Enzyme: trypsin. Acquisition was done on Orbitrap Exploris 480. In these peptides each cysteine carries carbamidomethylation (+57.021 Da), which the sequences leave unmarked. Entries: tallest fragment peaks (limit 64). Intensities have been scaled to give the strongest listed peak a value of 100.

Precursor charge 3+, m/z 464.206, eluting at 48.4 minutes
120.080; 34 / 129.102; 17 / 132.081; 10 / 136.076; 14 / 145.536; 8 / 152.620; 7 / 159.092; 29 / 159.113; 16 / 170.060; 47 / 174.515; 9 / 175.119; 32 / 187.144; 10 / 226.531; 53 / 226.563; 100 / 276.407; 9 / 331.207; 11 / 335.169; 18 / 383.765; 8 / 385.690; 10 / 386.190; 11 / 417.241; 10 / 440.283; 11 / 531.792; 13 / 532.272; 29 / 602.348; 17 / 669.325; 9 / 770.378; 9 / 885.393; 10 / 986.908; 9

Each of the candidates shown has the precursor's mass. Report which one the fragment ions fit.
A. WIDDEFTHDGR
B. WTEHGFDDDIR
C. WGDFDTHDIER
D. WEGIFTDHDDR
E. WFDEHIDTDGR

Option C. Matched fragment ions of the b and y series: 1 for A, 1 for B, 8 for C, 1 for D and 1 for E.

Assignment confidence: 99%
Annotation: immonium F at 120.080, immonium W at 159.092, y1+ at 175.119, y5++ at 335.169, y6++ at 385.690, y3+ at 417.241, y4+ at 532.272, y5+ at 669.325, y6+ at 770.378, y7+ at 885.393